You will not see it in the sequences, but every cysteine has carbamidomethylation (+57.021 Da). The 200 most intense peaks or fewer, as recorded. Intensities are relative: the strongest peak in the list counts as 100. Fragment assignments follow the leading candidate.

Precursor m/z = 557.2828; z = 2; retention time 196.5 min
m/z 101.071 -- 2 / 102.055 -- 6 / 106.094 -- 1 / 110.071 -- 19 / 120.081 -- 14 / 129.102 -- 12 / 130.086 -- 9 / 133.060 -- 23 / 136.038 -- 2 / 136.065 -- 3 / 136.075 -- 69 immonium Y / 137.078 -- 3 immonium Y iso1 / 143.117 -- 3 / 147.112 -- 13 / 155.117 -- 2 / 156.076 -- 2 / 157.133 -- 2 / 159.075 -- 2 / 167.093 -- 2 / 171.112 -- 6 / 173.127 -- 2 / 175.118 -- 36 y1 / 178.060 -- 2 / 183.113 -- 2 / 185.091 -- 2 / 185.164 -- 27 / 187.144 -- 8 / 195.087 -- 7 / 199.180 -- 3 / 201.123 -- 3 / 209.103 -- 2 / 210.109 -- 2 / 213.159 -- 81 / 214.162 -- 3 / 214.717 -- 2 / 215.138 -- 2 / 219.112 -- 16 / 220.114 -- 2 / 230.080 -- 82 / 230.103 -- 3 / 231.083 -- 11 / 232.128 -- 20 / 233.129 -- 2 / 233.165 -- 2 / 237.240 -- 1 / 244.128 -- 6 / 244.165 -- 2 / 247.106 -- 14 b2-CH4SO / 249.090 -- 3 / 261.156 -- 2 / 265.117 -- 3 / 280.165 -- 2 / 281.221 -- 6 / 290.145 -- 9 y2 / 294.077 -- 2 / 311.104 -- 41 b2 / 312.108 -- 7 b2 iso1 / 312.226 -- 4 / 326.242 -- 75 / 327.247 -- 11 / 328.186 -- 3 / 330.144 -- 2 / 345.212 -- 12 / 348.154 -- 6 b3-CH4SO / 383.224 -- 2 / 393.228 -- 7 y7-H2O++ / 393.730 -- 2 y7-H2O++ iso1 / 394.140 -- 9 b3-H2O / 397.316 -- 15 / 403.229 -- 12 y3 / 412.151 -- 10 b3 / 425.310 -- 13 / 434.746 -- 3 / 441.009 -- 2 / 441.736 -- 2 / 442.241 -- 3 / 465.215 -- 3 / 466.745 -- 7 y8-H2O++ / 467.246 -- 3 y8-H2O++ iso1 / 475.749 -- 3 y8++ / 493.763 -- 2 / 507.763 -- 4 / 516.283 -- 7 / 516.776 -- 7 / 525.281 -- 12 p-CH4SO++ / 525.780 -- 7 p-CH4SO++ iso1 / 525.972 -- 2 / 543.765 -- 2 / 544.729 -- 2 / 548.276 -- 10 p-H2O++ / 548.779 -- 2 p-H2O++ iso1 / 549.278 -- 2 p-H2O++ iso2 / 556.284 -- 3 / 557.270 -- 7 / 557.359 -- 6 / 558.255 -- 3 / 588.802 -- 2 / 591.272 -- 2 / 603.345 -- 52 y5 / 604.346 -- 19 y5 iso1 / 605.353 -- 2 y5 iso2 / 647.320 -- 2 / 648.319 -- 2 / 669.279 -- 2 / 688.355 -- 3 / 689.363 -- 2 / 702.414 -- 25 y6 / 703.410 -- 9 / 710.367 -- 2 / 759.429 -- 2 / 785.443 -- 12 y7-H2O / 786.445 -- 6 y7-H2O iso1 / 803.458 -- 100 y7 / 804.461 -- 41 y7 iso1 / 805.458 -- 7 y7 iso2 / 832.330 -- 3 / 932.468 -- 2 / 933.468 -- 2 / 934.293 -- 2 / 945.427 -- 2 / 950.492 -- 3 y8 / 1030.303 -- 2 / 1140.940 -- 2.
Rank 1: YM[+15.9949]TVSIIDR
Chance of being right: 99%
Elemental formula: C48H80N12O16S
Cleavages seen: 7 of 8
Organism: Homo sapiens
Order not fixed by the main ion series: S5-I6

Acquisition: Sample from Homo sapiens. Sample conditions: extract: multidrug inhibitor bead kinase enrichment; method: 2 m monolithic silica-C18 column, Q Exactive. Frag. method: HCD.